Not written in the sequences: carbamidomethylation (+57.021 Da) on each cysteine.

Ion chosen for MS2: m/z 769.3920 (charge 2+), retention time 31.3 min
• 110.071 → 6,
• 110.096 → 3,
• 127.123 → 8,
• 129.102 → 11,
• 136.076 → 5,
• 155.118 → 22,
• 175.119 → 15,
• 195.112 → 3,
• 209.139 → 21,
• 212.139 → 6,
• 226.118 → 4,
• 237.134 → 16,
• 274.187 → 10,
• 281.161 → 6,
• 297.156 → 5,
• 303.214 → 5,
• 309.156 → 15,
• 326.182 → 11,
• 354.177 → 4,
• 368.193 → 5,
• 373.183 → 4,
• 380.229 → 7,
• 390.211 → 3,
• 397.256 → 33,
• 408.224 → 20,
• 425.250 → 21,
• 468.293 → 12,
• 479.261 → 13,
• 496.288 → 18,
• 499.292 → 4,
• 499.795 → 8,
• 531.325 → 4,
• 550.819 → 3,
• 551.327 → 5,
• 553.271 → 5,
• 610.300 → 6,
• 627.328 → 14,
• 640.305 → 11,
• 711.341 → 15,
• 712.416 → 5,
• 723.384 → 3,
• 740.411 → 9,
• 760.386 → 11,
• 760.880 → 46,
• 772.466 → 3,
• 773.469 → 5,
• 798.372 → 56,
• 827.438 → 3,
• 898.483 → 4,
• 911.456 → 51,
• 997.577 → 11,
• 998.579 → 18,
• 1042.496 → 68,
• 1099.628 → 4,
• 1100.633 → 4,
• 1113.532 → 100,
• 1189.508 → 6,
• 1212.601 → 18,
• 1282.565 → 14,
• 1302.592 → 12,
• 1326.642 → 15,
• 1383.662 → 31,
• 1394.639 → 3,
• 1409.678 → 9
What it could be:
  [Delta:H(2)C(2)]-KGNVAMLSASYSQR (prob. 90%)
Calculated monoisotopic mass: 1536.7719 Da
Mass error: -1.6 ppm
Intensity explained: 76%
Cleavages seen: 12 of 13
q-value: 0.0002
Measured neutral mass: 1536.769 Da
Fragment annotation: a1 127.12 | imm(Y) 136.08 | b1 155.12 | y1 175.12 | b2-NH3 195.11 | b2 212.14 | b3-NH3 309.16 | b3 326.18 | y3-NH3 373.18 | y3 390.21 | a4 397.26 | b4-NH3 408.22 | b4 425.25 | a5 468.29 | b5-NH3 479.26 | b5 496.29 | y4 553.27 | b6-NH3 610.30 | b6 627.33 | y5 640.31 | y6 711.34 | a7 712.42 | b7-NH3 723.38 | b7 740.41 | precursor-H2O 2+ 760.39 | precursor-NH3 2+ 760.88 | y7 798.37 | b8 827.44 | b9 898.48 | y8 911.46 | y9 1042.50 | y10 1113.53 | y11 1212.60 | y12 1326.64 | y13 1383.66

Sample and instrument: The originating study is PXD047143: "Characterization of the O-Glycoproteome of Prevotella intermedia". Source organism: Prevotella intermedia ATCC 25611 = DSM 20706. Conditions of this sample: strain: ATCC 25611. Cleaved with trypsin. The spectra were recorded on Orbitrap Fusion Lumos.